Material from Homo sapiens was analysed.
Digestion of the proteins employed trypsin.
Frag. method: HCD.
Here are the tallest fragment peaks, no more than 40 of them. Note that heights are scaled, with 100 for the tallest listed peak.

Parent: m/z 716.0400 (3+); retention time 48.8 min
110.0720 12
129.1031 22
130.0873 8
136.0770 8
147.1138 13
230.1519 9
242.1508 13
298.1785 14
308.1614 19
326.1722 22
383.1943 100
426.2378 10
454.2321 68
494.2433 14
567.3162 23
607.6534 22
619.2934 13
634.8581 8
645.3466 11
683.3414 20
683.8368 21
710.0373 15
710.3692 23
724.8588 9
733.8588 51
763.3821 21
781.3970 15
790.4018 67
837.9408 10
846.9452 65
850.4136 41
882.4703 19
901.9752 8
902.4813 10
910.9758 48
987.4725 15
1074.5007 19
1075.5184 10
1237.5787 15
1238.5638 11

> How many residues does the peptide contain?
20 amino acid residues.

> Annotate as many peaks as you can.
| m/z | ion |
|---|---|
| 147.1138 | y1 |
| 763.3821 | y7 |
| 850.4136 | y8 |
| 987.4725 | y9 |
| 494.2433 | y9(2+) |
| 1074.5007 | y10 |
| 1237.5787 | y11 |
| 619.2934 | y11(2+) |
| 683.3414 | y12(2+) |
| 733.8588 | y13(2+) |
| 790.4018 | y14(2+) |
| 846.9452 | y15(2+) |
| 882.4703 | y16(2+) |
| 910.9758 | y17(2+) |
| 607.6534 | y17(3+) |
| 645.3466 | y18(3+) |
| 326.1722 | b3 |
| 383.1943 | b4 |
| 454.2321 | b5 |
| 567.3162 | b6 |
| 129.1031 | y1-H2O |
| 130.0873 | y1-NH3 |
| 724.8588 | y13-H2O(2+) |
| 781.3970 | y14-H2O(2+) |
| 837.9408 | y15-H2O(2+) |
| 901.9752 | y17-H2O(2+) |
| 308.1614 | b3-H2O |
| 298.1785 | a3 |
| 426.2378 | a5 |
| 710.0373 | parent-H2O(3+) |
| 710.3692 | parent-NH3(3+) |
| 230.1519 | TK internal |
| 242.1508 | IGA internal |
| 110.0720 | imm(H) |
| 136.0770 | imm(Y) |
| 683.8368 | y12(2+)+i |
| 902.4813 | y17-H2O(2+)+i |

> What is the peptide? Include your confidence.
(-17.03)-QTIGALLTKYSHSSMQNGVK, probability 99%